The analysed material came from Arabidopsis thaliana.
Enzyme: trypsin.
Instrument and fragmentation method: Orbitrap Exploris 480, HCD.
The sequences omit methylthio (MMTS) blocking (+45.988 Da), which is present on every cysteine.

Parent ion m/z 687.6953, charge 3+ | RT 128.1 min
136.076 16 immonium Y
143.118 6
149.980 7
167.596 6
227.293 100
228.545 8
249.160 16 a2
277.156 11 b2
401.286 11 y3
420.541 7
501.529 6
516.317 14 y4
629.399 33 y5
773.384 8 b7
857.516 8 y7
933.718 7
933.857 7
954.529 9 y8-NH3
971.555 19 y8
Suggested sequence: YIIDGPNMSVNDIIDILR
Confidence in the match: good
Precursor mass error: +1.4 ppm
Matched intensity: 49%
Backbone bonds with an ion: 7 of 17
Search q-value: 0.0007
Order not fixed by the main ion series: Y1-I2, I3-N7, M8-V10, D12-I13, I16-R18